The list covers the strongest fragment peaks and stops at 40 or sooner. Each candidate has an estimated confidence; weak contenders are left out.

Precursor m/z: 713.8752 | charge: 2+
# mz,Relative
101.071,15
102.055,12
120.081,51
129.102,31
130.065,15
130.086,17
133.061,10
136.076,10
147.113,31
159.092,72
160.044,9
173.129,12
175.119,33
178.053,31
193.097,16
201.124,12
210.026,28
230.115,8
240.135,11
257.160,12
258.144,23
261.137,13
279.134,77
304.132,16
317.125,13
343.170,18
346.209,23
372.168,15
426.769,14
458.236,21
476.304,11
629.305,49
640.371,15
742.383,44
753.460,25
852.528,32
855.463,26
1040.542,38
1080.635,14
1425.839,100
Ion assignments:
175.119,y1
458.236,y4
629.305,y6
742.383,y7
1040.542,y10
201.124,b2
855.463,b8
343.170,y3-H2O
173.129,a2
372.168,int. WGQ
101.071,Imm-Q
159.092,Imm-W
Candidates, best first:
  VTWGQLLGNPADR | 99%
Backbone bonds with an ion: 7 of 12
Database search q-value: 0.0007
Measured neutral mass: 1425.736 Da

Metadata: Peptides were produced with trypsin as the protease. Instrument: Orbitrap Fusion. Fragment m/z values are singly charged equivalents where a charge could be assigned, and as recorded otherwise.